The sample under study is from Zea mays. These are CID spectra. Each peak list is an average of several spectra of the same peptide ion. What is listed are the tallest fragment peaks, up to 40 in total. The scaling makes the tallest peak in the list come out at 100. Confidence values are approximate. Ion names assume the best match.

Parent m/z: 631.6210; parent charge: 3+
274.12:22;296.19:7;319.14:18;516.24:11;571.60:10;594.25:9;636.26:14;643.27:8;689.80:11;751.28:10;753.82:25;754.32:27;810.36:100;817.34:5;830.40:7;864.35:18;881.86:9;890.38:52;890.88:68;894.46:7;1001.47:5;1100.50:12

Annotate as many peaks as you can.
b2 274.12 | y2 319.14 | b4 516.24 | y5 636.26 | y6 751.28 | y13²⁺ 753.82 | y13²⁺ iso1 754.32 | y14²⁺ 810.36 | y7 864.35 | y15²⁺ 890.38 | y15²⁺ iso1 890.88 | y9 1100.50

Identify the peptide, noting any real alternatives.
#1 IC(cam)LEGGYHVLDESTHY 99%

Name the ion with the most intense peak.
m/z 810.36 is assigned as y14²⁺, that is, the last 14 residues (LEGGYHVLDESTHY), charge 2+.

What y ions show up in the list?
y2, y5, y6, y7, y9, y13, y14 and y15.

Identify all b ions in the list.
b2 and b4.

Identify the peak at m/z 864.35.
The signal at m/z 864.35 corresponds to y7, namely the last 7 residues (LDESTHY), charge 1+.